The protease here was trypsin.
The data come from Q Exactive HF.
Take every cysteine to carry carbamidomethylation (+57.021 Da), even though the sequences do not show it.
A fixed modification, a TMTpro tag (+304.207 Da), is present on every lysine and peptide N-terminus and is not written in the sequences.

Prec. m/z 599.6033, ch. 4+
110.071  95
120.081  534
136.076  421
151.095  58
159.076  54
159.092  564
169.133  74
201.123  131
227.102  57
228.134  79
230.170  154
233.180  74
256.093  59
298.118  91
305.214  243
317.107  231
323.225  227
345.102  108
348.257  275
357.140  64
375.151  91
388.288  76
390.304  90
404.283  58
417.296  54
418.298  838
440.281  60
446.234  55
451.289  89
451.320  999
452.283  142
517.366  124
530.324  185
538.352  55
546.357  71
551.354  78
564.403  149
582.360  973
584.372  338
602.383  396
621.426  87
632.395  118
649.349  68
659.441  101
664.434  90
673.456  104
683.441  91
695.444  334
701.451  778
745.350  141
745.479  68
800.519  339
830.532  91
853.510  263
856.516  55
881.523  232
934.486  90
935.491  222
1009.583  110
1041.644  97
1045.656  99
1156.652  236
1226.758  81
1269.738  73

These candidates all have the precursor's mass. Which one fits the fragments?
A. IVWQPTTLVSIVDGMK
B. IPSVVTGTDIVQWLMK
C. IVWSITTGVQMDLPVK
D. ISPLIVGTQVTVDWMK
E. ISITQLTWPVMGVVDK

Option B.

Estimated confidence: very strong, 99%
Marked peaks: 451.32 is y1 | 582.36 is y2 | 695.44 is y3 | 881.52 is y4 | 1009.58 is y5 | 418.30 is b1 | 602.38 is b3 | 701.45 is b4 | 800.52 is b5 | 584.37 is b3-H2O | 683.44 is b4-H2O | 1156.65 is b9-H2O | 1269.74 is b10-H2O | 390.30 is a1 | 673.46 is a4 | 159.08 is int(TG) | 201.12 is int(VT) | 228.13 is int(VQ) | 375.15 is int(TGTD) | 159.09 is Imm-W | 305.21 is tag ion